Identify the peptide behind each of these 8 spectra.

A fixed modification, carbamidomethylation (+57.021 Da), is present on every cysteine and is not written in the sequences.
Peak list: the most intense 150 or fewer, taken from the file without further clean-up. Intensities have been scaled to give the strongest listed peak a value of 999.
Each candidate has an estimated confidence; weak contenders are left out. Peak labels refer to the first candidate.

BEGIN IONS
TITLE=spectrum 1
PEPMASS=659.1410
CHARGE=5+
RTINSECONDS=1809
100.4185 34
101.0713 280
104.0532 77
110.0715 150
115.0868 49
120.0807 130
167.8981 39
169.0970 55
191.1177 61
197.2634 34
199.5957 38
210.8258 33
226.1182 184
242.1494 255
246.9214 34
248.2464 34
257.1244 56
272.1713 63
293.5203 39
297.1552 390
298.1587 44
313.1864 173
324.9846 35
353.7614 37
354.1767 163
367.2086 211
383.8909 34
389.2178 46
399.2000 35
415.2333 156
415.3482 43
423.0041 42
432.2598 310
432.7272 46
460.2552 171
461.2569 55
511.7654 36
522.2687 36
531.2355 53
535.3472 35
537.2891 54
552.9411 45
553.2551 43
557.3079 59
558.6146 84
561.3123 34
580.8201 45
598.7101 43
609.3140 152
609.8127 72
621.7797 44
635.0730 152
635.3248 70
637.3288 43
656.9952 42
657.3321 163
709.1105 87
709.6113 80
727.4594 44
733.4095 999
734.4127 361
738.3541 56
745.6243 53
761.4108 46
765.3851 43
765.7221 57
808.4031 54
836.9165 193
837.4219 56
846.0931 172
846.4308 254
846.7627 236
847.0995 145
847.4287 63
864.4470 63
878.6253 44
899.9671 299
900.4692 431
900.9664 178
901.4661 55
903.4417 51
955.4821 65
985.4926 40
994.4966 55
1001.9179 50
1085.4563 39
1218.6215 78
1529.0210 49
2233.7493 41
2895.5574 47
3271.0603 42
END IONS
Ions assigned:
  733.41 y6
  900.47 y15²⁺ isotope
  297.16 internal-PAQ
  734.41 y6 isotope
  432.26 a5
  899.97 y15²⁺
  101.07 a2
  242.15 b3
  846.43 y21³⁺ isotope
  846.76 y21³⁺ 2nd isotope
  367.21 y6²⁺
  226.12 internal-QP
  900.97 y15²⁺ 2nd isotope
  313.19 b4
  846.09 y21³⁺
  460.26 b5
  354.18 internal-QPQ
  609.31 y10²⁺
  110.07 H immonium
  847.10 y21³⁺ 3rd isotope
  120.08 F immonium
  104.05 M immonium
  609.81 y10²⁺ isotope
  955.48 y16-NH3²⁺
  864.45 y7
  272.17 y2
  557.31 b6
  738.35 internal-PQQQQQ
  257.12 internal-QQ
  901.47 y15²⁺ 3rd isotope
  169.10 internal-PA
  461.26 b5 isotope
  537.29 y4
  389.22 internal-GLAF
  432.73 y7²⁺
  298.16 internal-PAQ isotope
  522.27 internal-PAQPQ
Candidate sequences:
1) AGLAFPAQPQQQQQPPHHLPQQMPVQHPR (confidence 0.90)

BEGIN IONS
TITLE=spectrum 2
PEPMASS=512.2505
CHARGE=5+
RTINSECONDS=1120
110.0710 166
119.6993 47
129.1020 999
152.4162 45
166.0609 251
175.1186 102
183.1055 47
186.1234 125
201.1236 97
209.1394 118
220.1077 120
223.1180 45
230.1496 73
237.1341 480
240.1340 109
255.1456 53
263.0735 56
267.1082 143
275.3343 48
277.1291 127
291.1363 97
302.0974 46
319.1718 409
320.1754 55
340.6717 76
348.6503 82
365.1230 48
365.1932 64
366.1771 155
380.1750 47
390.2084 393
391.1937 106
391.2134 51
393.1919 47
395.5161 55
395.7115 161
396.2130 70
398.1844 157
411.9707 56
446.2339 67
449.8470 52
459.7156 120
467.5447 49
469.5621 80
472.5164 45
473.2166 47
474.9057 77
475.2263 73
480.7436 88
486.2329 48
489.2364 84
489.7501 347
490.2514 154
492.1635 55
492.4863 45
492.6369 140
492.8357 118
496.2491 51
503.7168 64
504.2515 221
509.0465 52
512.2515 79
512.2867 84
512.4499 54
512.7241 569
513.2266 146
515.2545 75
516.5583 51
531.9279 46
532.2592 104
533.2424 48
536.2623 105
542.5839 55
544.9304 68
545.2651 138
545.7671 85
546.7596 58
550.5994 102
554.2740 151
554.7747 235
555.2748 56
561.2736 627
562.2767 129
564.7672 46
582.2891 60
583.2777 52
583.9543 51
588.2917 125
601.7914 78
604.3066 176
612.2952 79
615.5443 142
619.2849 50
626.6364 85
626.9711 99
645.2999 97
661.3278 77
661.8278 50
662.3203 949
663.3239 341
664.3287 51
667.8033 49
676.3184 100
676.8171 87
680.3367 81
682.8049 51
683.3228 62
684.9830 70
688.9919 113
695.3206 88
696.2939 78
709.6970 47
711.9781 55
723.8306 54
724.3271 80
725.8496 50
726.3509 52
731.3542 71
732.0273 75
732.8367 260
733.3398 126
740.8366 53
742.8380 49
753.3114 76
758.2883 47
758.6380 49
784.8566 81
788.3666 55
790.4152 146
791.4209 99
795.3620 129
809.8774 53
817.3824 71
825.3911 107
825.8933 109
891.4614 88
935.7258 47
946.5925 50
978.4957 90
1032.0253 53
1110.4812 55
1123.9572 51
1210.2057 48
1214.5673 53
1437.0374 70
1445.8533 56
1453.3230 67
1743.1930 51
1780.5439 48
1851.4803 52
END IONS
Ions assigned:
  662.32 y7
  561.27 y6
  237.13 b2
  319.17 y3
  390.21 y4
  489.75 y10²⁺
  663.32 y7 isotope
  732.84 y15²⁺
  504.25 y5
  604.31 b12²⁺
  110.07 H immonium
  395.71 y8²⁺
  398.18 b7²⁺
  366.18 b3
  490.25 y10²⁺ isotope
  554.27 y11²⁺
  790.42 y8
  267.11 internal-HE
  545.27 y11-H2O²⁺
  795.36 b7
  562.28 y6 isotope
  733.34 y15²⁺ isotope
  186.12 internal-GK
  588.29 y18³⁺
  209.14 a2
  825.89 y17²⁺ isotope
  825.39 y17²⁺
  175.12 y1
  550.60 y17³⁺
  791.42 y8 isotope
  626.97 y19³⁺ isotope
  645.30 y7-NH3
  978.50 y10
  891.46 y9
  695.32 y14-H2O²⁺
  480.74 y10-H2O²⁺
  545.77 y11-H2O²⁺ isotope
  626.64 y19³⁺
  680.34 b6
  724.33 y15-NH3²⁺
  512.25 parent⁵⁺
  661.33 b13²⁺
  340.67 b6²⁺
  230.15 internal-TK
  731.35 y22³⁺
  396.21 y8²⁺ isotope
  446.23 y9²⁺
  365.19 b10³⁺
  788.37 y16-NH3²⁺
  320.18 y3 isotope
  723.83 y15-H2O²⁺
  512.45 parent⁵⁺ isotope
  726.35 b14²⁺ isotope
  664.33 y7 2nd isotope
  391.21 y4 isotope
  661.83 b13²⁺ isotope
  725.85 b14²⁺
  302.10 internal-ADD
Candidate sequences:
1) VHEKADDLGKGGNEESTKTGNAGSR (confidence 0.99)

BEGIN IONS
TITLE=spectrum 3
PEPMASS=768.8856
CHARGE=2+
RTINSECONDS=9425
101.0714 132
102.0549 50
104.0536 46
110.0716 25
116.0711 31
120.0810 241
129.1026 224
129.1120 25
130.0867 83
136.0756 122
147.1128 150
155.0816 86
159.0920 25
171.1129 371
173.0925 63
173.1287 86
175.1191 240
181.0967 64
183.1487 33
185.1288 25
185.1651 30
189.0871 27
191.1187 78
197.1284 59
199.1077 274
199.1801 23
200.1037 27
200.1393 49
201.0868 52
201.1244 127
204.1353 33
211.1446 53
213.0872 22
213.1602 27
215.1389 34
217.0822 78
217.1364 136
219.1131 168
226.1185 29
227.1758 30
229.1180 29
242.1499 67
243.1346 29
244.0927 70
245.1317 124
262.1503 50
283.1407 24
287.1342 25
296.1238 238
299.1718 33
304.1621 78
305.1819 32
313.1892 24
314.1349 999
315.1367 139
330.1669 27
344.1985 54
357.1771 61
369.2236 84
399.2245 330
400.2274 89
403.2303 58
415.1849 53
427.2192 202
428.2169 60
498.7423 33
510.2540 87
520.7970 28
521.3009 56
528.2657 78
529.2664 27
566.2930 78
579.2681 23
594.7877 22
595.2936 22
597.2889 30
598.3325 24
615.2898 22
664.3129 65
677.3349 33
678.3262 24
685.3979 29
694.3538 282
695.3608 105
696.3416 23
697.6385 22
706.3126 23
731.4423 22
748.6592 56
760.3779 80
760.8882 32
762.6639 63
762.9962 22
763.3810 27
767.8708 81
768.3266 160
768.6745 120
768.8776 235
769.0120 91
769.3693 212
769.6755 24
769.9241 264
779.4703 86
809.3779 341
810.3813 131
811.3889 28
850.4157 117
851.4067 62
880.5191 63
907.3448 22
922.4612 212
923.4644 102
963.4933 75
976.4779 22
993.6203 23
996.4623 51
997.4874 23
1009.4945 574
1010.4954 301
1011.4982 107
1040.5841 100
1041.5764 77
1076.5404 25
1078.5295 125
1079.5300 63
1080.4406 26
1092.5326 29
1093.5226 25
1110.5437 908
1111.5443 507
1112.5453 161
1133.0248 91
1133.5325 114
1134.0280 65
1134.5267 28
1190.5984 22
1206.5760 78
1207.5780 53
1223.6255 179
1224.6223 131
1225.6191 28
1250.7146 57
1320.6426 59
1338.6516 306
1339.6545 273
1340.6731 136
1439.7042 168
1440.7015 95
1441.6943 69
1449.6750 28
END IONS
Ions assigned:
  314.13 b3
  1110.54 y9
  1009.49 y8
  1111.54 y9 isotope
  171.11 a2
  809.38 y6
  399.22 a4
  1338.65 y11
  1010.50 y8 isotope
  694.35 y5
  199.11 b2
  1339.65 y11 isotope
  175.12 y1
  296.12 b3-H2O
  768.88 parent²⁺
  922.46 y7
  427.22 b4
  1223.63 y10
  1439.70 y12
  1112.55 y9 2nd isotope
  315.14 b3 isotope
  101.07 Q immonium
  1224.62 y10 isotope
  810.38 y6 isotope
  201.12 internal-SL
  136.08 Y immonium
  1011.50 y8 2nd isotope
  695.36 y5 isotope
  923.46 y7 isotope
  1440.70 y12 isotope
  400.23 a4 isotope
  510.25 b5-H2O
  173.13 internal-SL-CO
  528.27 b5
  304.16 y2
  217.08 internal-TD
  566.29 y4
  244.09 internal-DQ
  1441.69 y12 2nd isotope
  181.10 b2-H2O
  357.18 internal-LDQ
  197.13 internal-IT-H2O
  1320.64 y11-H2O
  403.23 y3
  102.05 E immonium
  215.14 internal-IT
  597.29 b6-H2O
  229.12 internal-DI
  1092.53 y9-H2O
  1225.62 y10 2nd isotope
  811.39 y6 2nd isotope
  529.27 b5 isotope
  189.09 internal-TS
  330.17 internal-TDI
  1093.52 y9-NH3
  129.11 R immonium
  287.13 y2-NH3
Candidate sequences:
1) PTDITSLDQYVER (confidence 0.99)

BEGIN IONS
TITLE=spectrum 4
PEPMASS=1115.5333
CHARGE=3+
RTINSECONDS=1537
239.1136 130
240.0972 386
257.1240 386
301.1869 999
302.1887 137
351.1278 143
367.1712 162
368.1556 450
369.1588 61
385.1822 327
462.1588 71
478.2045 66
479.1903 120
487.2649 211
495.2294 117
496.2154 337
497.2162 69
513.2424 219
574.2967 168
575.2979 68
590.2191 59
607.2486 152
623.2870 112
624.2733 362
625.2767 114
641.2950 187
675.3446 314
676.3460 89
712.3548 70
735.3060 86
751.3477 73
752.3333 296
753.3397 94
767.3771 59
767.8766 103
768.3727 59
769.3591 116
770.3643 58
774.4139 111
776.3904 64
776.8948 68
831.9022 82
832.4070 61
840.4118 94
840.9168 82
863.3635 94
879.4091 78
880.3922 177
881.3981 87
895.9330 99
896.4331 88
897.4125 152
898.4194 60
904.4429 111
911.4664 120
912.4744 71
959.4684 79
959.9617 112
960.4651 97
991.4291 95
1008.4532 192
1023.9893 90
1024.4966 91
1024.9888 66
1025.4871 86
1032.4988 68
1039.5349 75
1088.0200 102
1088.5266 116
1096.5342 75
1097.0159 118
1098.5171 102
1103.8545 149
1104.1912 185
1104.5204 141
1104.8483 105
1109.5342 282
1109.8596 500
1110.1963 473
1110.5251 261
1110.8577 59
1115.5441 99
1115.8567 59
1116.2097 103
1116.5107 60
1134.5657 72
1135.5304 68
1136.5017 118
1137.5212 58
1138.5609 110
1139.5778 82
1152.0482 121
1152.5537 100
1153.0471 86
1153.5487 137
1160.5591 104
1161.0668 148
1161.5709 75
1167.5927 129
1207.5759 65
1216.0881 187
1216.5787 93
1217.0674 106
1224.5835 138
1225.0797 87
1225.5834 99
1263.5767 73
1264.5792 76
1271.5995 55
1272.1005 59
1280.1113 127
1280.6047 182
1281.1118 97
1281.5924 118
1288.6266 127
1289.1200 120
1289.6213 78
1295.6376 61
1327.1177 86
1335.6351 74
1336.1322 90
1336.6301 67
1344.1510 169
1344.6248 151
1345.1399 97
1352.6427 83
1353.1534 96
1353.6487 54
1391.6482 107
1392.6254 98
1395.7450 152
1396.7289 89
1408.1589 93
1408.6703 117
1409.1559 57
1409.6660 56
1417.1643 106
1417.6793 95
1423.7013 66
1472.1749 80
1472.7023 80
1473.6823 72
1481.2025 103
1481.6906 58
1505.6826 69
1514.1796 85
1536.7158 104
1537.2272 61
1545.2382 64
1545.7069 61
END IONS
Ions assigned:
  1109.86 parent-H2O³⁺ isotope
  1110.20 parent-H2O³⁺ 2nd isotope
  368.16 b3-NH3
  240.10 b2-NH3
  257.12 b2
  624.27 b5-NH3
  496.22 b4-NH3
  385.18 b3
  752.33 b6-NH3
  1109.53 parent-H2O³⁺
  1110.53 parent-H2O³⁺ 3rd isotope
  513.24 b4
  1008.45 b8-NH3
  641.30 b5
  1216.09 y20-NH3²⁺
  1280.60 y21-NH3²⁺ isotope
  880.39 b7-NH3
  1344.15 y22-NH3²⁺
  367.17 b3-H2O
  897.41 b7
  1161.07 y19²⁺ isotope
  1224.58 y20²⁺
  1153.55 b9
  239.11 b2-H2O
  1167.59 y10
  1288.63 y21²⁺
  1280.11 y21-NH3²⁺
  1152.05 y19-NH3²⁺
  1289.12 y21²⁺ isotope
  1136.50 b9-NH3
  1281.59 b10
  495.23 b4-H2O
  1408.67 y23-NH3²⁺ isotope
  1088.53 y18-NH3²⁺ isotope
  769.36 b6
  625.28 b5-NH3 isotope
  623.29 b5-H2O
  959.96 y16-NH3²⁺
  904.44 y15²⁺
  1391.65 b11-H2O
  1160.56 y19²⁺
  767.88 y13-NH3²⁺
  1088.02 y18-NH3²⁺
  1152.55 y19-NH3²⁺ isotope
  1225.58 y20²⁺ 2nd isotope
  895.93 y15-NH3²⁺
  1392.63 b11-NH3
  1281.11 y21-NH3²⁺ 2nd isotope
  960.47 y16-NH3²⁺ isotope
  1353.15 y22²⁺ isotope
  753.34 b6-NH3 isotope
  840.41 y14²⁺
  1408.16 y23-NH3²⁺
  1024.50 y17-NH3²⁺ isotope
  1023.99 y17-NH3²⁺
  896.43 y15-NH3²⁺ isotope
  1225.08 y20²⁺ isotope
  881.40 b7-NH3 isotope
  1153.05 y19-NH3²⁺ 2nd isotope
  1352.64 y22²⁺
  831.90 y14-NH3²⁺
  840.92 y14²⁺ isotope
  1472.17 y24-NH3²⁺
  959.47 y16-H2O²⁺
  1289.62 y21²⁺ 2nd isotope
  879.41 b7-H2O
  1264.58 b10-NH3
  1096.53 y18²⁺
  1161.57 y19²⁺ 2nd isotope
  1039.53 y9
  1263.58 b10-H2O
  751.35 b6-H2O
  712.35 y12²⁺
  497.22 b4-NH3 isotope
  776.89 y13²⁺ isotope
  1135.53 b9-H2O
  1032.50 y17²⁺
  1423.70 y12
  776.39 y13²⁺
  832.41 y14-NH3²⁺ isotope
  369.16 b3-NH3 isotope
  1295.64 y11
  898.42 b7 isotope
  768.37 y13-NH3²⁺ isotope
  767.38 y13-H2O²⁺
  1272.10 b20²⁺ isotope
  770.36 b6 isotope
  1271.60 b20²⁺
  1353.65 y22²⁺ 2nd isotope
Candidate sequences:
1) QQQQQQQQQQQQQQQQQQHVTSWPGKQ (confidence 0.99)

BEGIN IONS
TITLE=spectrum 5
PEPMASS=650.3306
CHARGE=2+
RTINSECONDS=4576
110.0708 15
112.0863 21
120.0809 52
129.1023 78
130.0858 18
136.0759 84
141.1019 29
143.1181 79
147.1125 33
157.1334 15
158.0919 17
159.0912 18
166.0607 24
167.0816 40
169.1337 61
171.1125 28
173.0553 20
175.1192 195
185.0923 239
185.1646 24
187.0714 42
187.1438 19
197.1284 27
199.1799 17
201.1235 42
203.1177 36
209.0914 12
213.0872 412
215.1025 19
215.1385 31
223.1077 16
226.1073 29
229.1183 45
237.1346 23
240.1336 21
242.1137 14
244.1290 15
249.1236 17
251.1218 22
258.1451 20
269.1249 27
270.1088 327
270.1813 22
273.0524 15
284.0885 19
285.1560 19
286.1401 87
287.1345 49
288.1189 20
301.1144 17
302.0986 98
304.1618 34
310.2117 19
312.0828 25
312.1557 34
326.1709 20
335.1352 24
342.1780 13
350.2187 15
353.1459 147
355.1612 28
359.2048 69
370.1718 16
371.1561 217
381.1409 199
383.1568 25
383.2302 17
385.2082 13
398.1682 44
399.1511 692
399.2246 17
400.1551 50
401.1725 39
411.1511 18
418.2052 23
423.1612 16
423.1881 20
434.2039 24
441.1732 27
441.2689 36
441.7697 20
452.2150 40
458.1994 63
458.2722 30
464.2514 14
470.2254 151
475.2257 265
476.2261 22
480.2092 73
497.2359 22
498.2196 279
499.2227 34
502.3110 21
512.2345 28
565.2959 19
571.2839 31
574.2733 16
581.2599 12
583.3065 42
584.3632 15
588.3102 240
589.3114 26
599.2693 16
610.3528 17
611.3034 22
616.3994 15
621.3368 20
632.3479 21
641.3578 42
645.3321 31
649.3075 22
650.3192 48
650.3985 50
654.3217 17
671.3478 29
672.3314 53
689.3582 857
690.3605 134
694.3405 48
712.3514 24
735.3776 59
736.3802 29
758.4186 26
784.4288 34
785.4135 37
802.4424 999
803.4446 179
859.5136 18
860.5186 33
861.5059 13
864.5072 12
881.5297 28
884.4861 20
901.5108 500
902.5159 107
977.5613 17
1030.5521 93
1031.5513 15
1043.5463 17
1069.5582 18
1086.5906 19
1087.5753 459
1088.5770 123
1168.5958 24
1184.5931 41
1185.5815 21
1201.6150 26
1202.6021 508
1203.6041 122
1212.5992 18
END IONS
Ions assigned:
  802.44 y7
  689.36 y6
  399.15 b4
  1202.60 y11
  901.51 y8
  1087.58 y10
  213.09 b2
  270.11 b3
  498.22 b5
  475.23 y4
  588.31 y5
  185.09 a2
  371.16 a4
  381.14 b4-H2O
  175.12 y1
  803.44 y7 isotope
  470.23 a5
  690.36 y6 isotope
  1088.58 y10 isotope
  1203.60 y11 isotope
  902.52 y8 isotope
  302.10 internal-DGQ[Deamidated]
  1030.55 y9
  286.14 internal-GQ[Deamidated]V
  143.12 internal-IG-CO
  480.21 b5-H2O
  458.20 y4-NH3
  672.33 y6-NH3
  400.16 b4 isotope
  287.13 y2-NH3
  694.34 b7-H2O
  229.12 internal-Q[Deamidated]V
  201.12 internal-Q[Deamidated]V-CO
  187.07 internal-GQ[Deamidated]
  583.31 a6
  1184.59 y11-H2O
  785.41 y7-NH3
  304.16 y2
  499.22 b5 isotope
  784.43 y7-H2O
  571.28 y5-NH3
  215.14 internal-IT
  671.35 y6-H2O
  171.11 internal-IG
  197.13 internal-IT-H2O
  589.31 y5 isotope
  712.35 b7
  418.21 y3
  611.30 b6
  476.23 y4 isotope
  1185.58 y11-NH3
  112.09 R-NH3 immonium
  884.49 y8-NH3
  173.06 internal-DG
  187.14 internal-IT-CO
  285.16 internal-IGN
  1069.56 y10-H2O
  158.09 y1-NH3
  301.11 internal-GNE
  399.22 internal-GQ[Deamidated]VI
  1031.55 y9 isotope
  242.11 a3
Candidate sequences:
1) PDGQ[Deamidated]VITIGNER (confidence 0.99)

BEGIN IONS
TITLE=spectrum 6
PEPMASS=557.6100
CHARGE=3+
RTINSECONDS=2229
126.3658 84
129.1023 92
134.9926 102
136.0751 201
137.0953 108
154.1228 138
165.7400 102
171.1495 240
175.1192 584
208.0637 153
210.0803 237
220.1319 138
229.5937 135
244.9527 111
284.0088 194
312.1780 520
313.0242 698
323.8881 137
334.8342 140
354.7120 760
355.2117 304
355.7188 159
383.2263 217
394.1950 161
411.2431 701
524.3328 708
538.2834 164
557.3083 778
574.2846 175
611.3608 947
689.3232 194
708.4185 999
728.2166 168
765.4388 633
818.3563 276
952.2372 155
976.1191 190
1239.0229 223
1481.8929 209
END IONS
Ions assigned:
  708.42 y6
  611.36 y5
  354.71 y6²⁺
  524.33 y4
  411.24 y3
  765.44 y7
  175.12 y1
  312.18 y2
  355.21 y6²⁺ isotope
  383.23 y7²⁺
  136.08 Y immonium
Candidate sequences:
1) [Acetyl]-KQEYDEAGPSIVHR (confidence 0.99)

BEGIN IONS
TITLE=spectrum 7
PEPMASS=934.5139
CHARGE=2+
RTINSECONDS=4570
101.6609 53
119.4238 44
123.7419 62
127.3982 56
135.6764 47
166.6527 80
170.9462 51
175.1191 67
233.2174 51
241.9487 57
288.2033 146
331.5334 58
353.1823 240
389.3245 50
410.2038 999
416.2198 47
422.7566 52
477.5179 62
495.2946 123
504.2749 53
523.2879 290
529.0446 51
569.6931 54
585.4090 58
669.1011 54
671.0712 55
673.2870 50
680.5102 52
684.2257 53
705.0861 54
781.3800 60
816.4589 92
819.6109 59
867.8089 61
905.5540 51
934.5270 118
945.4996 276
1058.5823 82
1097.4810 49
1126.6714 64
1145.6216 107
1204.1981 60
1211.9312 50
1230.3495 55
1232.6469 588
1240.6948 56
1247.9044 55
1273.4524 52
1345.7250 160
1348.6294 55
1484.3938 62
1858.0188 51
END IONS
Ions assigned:
  410.20 b4
  1232.65 y11
  523.29 b5
  945.50 y8
  353.18 b3
  1345.73 y12
  288.20 y2
  495.29 a5
  1145.62 y10
  816.46 y7
  1058.58 y9
  175.12 y1
  504.27 y4
Candidate sequences:
1) [Gln->pyro-Glu]-QIQGLISSIEAQLSELR (confidence 0.99)

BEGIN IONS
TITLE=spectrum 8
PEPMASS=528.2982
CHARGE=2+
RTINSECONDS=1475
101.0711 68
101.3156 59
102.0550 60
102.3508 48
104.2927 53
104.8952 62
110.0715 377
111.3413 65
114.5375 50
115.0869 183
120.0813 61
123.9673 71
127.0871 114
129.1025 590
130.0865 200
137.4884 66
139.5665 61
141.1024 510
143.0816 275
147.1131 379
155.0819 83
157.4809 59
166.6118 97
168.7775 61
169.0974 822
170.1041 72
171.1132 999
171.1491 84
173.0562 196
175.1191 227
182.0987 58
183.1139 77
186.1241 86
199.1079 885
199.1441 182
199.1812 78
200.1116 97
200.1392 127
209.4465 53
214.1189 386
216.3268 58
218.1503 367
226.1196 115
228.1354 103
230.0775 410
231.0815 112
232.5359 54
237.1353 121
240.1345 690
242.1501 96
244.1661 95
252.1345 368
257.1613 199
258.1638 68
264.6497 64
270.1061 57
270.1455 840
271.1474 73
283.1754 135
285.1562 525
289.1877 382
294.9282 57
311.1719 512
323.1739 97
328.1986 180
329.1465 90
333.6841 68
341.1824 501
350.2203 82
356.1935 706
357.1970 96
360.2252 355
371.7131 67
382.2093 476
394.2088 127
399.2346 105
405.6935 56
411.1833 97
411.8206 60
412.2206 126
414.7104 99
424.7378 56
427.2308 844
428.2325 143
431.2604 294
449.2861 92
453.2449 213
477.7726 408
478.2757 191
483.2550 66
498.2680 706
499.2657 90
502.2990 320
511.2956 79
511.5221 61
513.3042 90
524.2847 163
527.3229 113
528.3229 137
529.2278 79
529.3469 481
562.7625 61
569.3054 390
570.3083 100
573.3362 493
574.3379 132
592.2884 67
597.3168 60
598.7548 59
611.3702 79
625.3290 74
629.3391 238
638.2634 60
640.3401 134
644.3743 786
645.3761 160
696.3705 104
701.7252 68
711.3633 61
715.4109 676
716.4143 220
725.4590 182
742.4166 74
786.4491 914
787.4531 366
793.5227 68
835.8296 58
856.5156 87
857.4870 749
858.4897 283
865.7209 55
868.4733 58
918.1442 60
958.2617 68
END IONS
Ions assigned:
  786.45 y10
  644.37 y8
  857.49 y11
  715.41 y9
  129.10 y1-H2O
  285.16 internal-AAAA
  573.34 y7
  214.12 internal-AAA
  289.19 y3
  147.11 y1
  218.15 y2
  787.45 y10 isotope
  360.23 y4
  502.30 y6
  431.26 y5
  858.49 y11 isotope
  716.41 y9 isotope
  130.09 y1-NH3
  645.38 y8 isotope
  574.34 y7 isotope
  200.14 y2-H2O
Candidate sequences:
1) [Acetyl]-RAAAAAAAAAAK (confidence 0.90)

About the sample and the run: Species of origin: Homo sapiens. Dissociation method: HCD.